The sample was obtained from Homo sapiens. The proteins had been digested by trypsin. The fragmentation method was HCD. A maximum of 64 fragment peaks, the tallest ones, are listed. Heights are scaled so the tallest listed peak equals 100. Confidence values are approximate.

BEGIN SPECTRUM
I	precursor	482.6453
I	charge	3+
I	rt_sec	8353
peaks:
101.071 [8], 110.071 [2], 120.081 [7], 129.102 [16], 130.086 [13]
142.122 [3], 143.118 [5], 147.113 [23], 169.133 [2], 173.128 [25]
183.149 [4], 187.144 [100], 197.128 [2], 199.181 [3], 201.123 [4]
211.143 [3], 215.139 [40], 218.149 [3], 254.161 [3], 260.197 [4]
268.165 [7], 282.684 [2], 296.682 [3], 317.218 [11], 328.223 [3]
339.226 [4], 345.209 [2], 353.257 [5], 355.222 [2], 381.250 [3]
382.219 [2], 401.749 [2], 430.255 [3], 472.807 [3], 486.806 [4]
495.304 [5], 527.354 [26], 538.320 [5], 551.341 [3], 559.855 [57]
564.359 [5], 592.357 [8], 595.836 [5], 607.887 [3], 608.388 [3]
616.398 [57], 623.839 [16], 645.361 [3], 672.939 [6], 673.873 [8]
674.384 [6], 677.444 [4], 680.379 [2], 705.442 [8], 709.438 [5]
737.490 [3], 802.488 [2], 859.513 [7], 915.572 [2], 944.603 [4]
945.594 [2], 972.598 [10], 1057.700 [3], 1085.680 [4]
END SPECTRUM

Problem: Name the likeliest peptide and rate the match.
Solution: {"TLLPRQPLPLGIK": "99%"}

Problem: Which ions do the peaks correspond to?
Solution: 101.071 = imm Q, 129.102 = y1-H2O, 130.086 = y1-NH3, 147.113 = y1, 183.149 = internal-LP-CO, 187.144 = a2, 197.128 = b2-H2O, 211.143 = internal-LP, 215.139 = b2, 254.161 = internal-PR, 260.197 = y2, 268.165 = internal-PLG, 317.218 = y3, 328.223 = b3, 355.222 = b6²⁺, 381.250 = internal-LPLG, 382.219 = internal-PRQ, 495.304 = internal-LPRQ, 527.354 = y5, 551.341 = y10-NH3²⁺, 559.855 = y10²⁺, 592.357 = internal-PRQPL, 607.887 = y11-NH3²⁺, 608.388 = y11-NH3²⁺ iso1, 616.398 = y11²⁺, 672.939 = y12²⁺, 709.438 = b6, 737.490 = y7

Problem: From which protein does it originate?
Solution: Paralemmin-1 (PALM, O75781), residues 192 to 204.

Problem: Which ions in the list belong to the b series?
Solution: b2, b3 and b6.